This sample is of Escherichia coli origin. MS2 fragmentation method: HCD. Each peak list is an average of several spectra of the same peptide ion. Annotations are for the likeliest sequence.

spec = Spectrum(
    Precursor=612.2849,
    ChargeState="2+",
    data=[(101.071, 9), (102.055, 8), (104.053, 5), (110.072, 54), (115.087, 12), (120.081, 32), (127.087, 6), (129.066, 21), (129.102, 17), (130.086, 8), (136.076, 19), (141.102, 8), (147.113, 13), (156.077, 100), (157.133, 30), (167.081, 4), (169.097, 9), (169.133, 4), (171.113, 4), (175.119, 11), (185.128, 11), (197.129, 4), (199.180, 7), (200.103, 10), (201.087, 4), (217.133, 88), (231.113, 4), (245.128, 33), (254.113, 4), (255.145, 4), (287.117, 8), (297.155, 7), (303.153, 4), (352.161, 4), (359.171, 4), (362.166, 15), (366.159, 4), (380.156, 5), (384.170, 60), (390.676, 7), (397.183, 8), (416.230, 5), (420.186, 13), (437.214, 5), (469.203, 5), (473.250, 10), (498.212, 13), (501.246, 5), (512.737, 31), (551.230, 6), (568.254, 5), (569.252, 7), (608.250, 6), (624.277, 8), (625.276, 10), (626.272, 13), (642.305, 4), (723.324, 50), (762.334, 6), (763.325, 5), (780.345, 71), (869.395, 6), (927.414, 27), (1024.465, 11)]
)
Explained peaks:
mz,ion
156.077,y1
287.117,y2
384.170,y3
498.212,y4
569.252,y5
626.272,y6
723.324,y7
362.166,y7 2+
780.345,y8
390.676,y8 2+
927.414,y9
1024.465,y10
512.737,y10 2+
129.066,b2
200.103,b3
297.155,b4
501.246,b6
366.159,y3-H2O
763.325,y8-NH3
568.254,y12-NH3 2+
101.071,a2
473.250,a6
141.102,int(AP-CO)
169.097,int(AP)
217.133,int(PF-CO)
245.128,int(PF)
359.171,int(FGPG)
437.214,int(PGANP)
104.053,imm. M
110.072,imm. H
120.081,imm. F
Assignment: AGAPFGPGANPMH, probability 0.99
Modifications: none; Chemical formula: C54H78N16O15S; Calculated mass: 1222.5553 Da; Explained intensity: 73%; Backbone bonds with an ion: 11 of 12; Protein match: Formate acetyltransferase 1 (pflB, P09373); Protein positions: 626-638; Stretches of unproven order: A1-G2